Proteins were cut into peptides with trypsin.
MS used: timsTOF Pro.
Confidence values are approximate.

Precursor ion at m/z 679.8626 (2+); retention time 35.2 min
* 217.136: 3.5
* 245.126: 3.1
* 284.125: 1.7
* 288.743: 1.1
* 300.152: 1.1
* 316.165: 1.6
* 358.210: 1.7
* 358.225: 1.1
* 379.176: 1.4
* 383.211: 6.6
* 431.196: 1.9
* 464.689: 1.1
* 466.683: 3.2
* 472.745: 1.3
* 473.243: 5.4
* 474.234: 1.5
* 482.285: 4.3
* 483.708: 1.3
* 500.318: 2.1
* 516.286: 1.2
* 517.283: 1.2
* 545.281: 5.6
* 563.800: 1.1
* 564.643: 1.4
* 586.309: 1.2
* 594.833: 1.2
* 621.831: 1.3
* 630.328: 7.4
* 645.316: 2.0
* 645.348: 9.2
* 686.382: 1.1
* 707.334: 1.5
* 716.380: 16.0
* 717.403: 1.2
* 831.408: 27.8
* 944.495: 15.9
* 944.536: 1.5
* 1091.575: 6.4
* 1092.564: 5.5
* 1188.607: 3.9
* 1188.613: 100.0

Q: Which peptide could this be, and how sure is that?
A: VAPFIDAYVAHR (prob. 0.99)

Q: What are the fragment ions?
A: 245.126 [int PF]; 300.152 [int IDA]; 316.165 [int APF]; 358.210 [int PFI]; 383.211 [y3]; 472.745 [y8(2+)]; 482.285 [y4]; 586.309 [y10-17(2+)]; 630.328 [y11(2+)]; 645.348 [y5]; 707.334 [int PFIDAY]; 716.380 [y6]; 831.408 [y7]; 944.495 [y8]; 1091.575 [y9]; 1188.613 [y10]

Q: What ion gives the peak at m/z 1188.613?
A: For m/z 1188.613, the assignment is y10: the last 10 residues (PFIDAYVAHR), charge 1+.

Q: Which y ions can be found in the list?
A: y3, y4, y5, y6, y7, y8, y9, y10 and y11.

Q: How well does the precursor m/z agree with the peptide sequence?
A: m/z calculated: 679.8644. Resulting error: -2.7 ppm.

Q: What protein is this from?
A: Hydroxyacylglutathione hydrolase (CCNA_00971, A0A0H3C530), residues 217 to 228.